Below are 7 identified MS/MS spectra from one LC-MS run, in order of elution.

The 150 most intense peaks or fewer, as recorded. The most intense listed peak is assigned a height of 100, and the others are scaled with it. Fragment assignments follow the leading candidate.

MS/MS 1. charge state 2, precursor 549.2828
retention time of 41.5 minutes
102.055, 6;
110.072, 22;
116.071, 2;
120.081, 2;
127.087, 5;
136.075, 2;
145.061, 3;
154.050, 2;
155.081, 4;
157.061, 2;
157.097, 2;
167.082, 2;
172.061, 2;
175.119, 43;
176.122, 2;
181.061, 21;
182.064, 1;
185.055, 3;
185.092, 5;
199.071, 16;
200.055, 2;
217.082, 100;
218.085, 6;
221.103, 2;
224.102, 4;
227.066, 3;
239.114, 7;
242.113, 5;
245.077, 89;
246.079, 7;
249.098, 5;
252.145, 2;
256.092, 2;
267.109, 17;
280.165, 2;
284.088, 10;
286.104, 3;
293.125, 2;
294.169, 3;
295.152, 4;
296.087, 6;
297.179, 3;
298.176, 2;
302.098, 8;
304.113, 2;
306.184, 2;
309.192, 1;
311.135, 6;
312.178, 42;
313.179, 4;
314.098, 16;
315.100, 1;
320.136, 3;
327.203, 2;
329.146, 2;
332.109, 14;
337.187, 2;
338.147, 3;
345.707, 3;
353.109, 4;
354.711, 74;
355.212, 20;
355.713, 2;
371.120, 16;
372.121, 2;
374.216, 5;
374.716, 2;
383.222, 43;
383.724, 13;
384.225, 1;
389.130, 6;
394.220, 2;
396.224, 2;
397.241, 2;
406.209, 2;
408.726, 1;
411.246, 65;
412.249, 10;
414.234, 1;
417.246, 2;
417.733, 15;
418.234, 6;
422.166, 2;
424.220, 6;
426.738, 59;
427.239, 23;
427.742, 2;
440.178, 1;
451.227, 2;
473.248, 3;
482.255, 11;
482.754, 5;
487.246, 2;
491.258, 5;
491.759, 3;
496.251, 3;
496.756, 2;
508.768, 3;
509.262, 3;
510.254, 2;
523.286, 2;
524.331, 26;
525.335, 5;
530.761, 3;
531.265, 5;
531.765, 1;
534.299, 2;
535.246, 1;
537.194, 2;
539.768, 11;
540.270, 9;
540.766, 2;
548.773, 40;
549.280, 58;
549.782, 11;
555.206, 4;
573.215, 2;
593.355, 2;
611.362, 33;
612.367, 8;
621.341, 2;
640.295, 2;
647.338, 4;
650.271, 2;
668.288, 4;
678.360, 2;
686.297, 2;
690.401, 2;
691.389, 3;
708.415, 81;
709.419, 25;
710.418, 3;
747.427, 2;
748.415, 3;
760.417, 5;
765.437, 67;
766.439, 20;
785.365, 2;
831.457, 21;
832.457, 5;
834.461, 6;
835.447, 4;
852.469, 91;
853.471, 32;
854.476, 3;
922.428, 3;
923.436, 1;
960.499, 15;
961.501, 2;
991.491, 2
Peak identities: 175.119 y1 +R, 417.246 y3 +LE, 647.338 y5 +TE, 760.417 y6 +L, 831.457 y7 +A, 960.499 y8 +E, 267.109 b2 +HE, 338.147 b3 +A, 451.227 b4 +L, 249.098 b2-H2O, 320.136 b3-H2O, 239.114 a2, 549.280 precursor++, 102.055 imm E, 110.072 imm H, 176.122 y1 iso1, 549.782 precursor++ iso1, 832.457 y7 iso1, 961.501 y8 iso1
Call: HEALTELER
How sure: 0.90
PTMs: none

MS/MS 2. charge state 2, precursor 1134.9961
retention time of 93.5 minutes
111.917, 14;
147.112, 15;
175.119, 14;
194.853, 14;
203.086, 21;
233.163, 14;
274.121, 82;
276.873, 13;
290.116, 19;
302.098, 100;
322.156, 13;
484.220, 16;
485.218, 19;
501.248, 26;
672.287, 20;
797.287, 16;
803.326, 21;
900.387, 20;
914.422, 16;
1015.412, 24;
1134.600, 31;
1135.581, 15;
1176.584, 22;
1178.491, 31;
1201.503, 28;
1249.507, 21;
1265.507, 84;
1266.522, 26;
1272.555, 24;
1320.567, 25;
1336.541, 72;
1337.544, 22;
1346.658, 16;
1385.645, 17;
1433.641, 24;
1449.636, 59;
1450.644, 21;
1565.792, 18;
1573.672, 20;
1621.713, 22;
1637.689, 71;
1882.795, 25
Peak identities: 175.119 y1 +R, 322.156 y2 +M[+15.9949], 485.218 y3 +Y, 900.387 y7, 1015.412 y8 +D, 1178.491 y9 +Y, 1265.507 y10 +S, 1336.541 y11 +A, 1449.636 y12 +L, 1637.689 y14 +GM, 1882.795 y16 +NM, 203.086 b2 +AM, 274.121 b3 +A, 501.248 b5 +LN, 1201.503 y10-CH4SO, 1272.555 y11-CH4SO, 484.220 b5-NH3, 672.287 b7-NH3, 803.326 b8-NH3, 1337.544 y11 iso1, 1450.644 y12 iso1
Call: AMALNMGMLASYDQSAEYM[+15.9949]R
How sure: 0.99
PTMs: oxidation on M19

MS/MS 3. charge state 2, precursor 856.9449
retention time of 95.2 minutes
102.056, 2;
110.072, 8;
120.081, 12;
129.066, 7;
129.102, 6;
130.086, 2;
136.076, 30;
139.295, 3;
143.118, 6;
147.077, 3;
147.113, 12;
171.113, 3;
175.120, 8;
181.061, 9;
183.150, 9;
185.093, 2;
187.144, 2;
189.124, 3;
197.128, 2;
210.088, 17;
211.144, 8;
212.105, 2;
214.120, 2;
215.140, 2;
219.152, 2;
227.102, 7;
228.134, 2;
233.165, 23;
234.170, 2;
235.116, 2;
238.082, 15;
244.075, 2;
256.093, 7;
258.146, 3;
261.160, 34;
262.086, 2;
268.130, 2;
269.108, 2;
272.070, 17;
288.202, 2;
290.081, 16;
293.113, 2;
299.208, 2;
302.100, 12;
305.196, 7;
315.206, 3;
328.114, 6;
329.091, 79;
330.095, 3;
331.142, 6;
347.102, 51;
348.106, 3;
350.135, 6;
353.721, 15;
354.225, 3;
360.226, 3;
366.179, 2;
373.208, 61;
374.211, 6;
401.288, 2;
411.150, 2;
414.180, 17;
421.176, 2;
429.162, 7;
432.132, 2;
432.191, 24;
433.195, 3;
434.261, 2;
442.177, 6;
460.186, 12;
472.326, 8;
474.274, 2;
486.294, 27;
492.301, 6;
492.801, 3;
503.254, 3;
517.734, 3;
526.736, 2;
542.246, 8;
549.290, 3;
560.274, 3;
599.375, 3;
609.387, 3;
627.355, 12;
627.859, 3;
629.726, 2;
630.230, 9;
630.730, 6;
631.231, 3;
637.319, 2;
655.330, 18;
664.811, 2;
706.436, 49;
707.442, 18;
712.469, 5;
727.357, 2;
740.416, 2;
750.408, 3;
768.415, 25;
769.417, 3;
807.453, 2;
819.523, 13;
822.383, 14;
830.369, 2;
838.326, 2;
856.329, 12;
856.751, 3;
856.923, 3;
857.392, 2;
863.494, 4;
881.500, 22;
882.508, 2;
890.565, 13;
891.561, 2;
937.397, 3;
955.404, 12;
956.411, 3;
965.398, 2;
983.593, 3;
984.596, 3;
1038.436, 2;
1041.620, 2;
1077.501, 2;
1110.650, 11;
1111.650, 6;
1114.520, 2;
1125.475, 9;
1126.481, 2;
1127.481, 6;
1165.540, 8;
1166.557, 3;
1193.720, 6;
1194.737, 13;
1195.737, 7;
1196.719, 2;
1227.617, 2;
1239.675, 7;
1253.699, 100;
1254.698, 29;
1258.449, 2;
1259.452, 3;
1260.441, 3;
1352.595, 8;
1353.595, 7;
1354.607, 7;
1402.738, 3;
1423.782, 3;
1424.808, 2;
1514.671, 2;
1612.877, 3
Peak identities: 147.113 y1 +K, 373.208 y3 +PE, 486.294 y4 +I, 599.375 y5 +I, 712.469 y6 +L, 1041.620 y9 +DTL, 1253.699 y11 +PD, 627.355 y11++, 290.081 b2 +EC[+57.0215], 347.102 b3 +G, 460.186 b4 +L, 1114.520 b10, 129.102 y1-H2O, 130.086 y1-NH3, 258.146 y2-H2O, 272.070 b2-H2O, 329.091 b3-H2O, 442.177 b4-H2O, 102.056 a1, 262.086 a2, 432.191 a4, 328.114 int. PDD, 331.142 int. C[+57.0215]GL, 429.162 int. PDDT, 542.246 int. PDDTL, 655.330 int. PDDTLL, 330.095 b3-H2O iso1, 348.106 b3 iso1, 374.211 y3 iso1, 433.195 a4 iso1, 627.859 y11++ iso1, 1254.698 y11 iso1
Call: EC[+57.0215]GLPDDTLLIIPEK
How sure: 0.99
PTMs: carbamidomethylation on C2

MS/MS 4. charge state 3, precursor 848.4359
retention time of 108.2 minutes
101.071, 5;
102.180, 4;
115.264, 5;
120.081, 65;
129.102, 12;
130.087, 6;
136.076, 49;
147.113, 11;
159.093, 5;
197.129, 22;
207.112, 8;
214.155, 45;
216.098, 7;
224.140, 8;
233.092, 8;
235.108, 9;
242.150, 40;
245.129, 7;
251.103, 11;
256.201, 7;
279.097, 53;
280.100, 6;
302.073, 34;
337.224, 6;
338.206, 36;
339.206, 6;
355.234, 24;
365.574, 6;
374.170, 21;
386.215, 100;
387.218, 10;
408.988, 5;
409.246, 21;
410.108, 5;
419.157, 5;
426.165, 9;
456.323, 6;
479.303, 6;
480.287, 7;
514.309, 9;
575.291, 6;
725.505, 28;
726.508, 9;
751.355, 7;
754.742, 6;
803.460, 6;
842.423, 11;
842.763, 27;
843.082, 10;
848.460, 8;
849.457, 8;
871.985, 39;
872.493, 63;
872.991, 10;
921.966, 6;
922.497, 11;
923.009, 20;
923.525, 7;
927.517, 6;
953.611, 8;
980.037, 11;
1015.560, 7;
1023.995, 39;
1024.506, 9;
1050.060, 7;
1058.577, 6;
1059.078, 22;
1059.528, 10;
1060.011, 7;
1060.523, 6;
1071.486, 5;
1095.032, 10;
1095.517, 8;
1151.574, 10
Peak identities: 386.215 y4, 514.309 y5 +K, 927.517 y8 +WNL, 751.355 y13++, 1023.995 y18++, 1095.032 y20++ +AA, 1151.574 y21++ +L, 242.150 b2 +QL, 355.234 b3 +L, 224.140 b2-H2O, 337.224 b3-H2O, 338.206 b3-NH3, 409.246 b4-NH3, 479.303 b5-H2O, 480.287 b5-NH3, 101.071 a1, 214.155 a2, 842.423 precursor-H2O+++, 842.763 precursor-NH3+++, 120.081 imm F, 159.093 imm W, 339.206 b3-NH3 iso1, 387.218 y4 iso1
Call: QLLAAGFDLLSENEDWNLKPGGR
How sure: 0.90
PTMs: none

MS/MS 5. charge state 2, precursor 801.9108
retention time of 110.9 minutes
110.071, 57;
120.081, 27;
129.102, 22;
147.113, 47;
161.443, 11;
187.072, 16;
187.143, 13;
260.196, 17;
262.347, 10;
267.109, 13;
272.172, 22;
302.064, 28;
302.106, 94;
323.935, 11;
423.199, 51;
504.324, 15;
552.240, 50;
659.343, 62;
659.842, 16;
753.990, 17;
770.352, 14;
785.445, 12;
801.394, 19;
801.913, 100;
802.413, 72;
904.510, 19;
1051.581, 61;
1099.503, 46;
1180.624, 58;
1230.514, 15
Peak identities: 147.113 y1 +K, 260.196 y2 +L, 504.324 y4 +ML, 904.510 y8, 1051.581 y9 +F, 1180.624 y10 +E, 659.343 y11++ +H, 187.072 b2 +DA, 423.199 b4 +VH, 552.240 b5 +E, 770.352 b7 +FA, 1099.503 b10 +TLD, 129.102 y1-H2O, 801.913 precursor++, 267.109 int. HE, 110.071 imm H, 120.081 imm F, 659.842 y11++ iso1, 802.413 precursor++ iso1
Call: DAVHEFATLDMLLK
How sure: 0.99
PTMs: none

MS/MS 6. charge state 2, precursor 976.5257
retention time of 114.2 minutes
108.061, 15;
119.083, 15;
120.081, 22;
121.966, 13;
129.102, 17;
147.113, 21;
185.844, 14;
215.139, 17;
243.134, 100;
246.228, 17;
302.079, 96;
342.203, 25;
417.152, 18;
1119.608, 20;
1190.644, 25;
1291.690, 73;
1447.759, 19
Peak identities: 147.113 y1 +K, 1119.608 y10, 1190.644 y11 +A, 1291.690 y12 +T, 243.134 b2 +LE, 342.203 b3 +V, 129.102 y1-H2O, 215.139 a2, 120.081 imm F
Call: LEVYGVTAAQADVEVLFK
How sure: 0.90
PTMs: none

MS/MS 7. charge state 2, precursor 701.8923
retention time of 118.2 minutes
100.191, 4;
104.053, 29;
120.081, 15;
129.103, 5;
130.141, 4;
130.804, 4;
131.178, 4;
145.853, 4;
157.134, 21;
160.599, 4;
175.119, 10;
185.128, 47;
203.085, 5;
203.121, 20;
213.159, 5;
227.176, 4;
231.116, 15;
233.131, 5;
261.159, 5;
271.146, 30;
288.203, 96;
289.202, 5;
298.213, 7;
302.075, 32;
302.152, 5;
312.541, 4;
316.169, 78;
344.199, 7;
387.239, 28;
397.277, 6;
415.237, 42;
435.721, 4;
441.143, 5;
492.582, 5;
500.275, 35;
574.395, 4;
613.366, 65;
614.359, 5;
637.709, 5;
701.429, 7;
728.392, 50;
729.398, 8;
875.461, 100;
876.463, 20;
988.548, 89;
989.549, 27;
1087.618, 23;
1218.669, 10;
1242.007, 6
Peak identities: 175.119 y1 +R, 288.203 y2 +I, 613.366 y5 +IPD, 728.392 y6 +D, 875.461 y7 +F, 988.548 y8 +L, 1087.618 y9 +V, 185.128 b2 +LA, 316.169 b3 +M, 415.237 b4 +V, 157.134 a2, 387.239 a4, 203.085 int. AM, 203.121 int. MV-CO, 213.159 int. VL, 231.116 int. MV, 261.159 int. LF, 302.152 int. AMV, 344.199 int. MVL, 104.053 imm M, 120.081 imm F, 729.398 y6 iso1, 876.463 y7 iso1, 989.549 y8 iso1
Call: LAMVLFDIPDIR
How sure: 0.99
PTMs: none

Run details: Organism: Arabidopsis thaliana. Conditions of this sample: strain: Columbia-0; genotype: wild type. Cleaved with trypsin. Acquired on Q Exactive HF with HCD.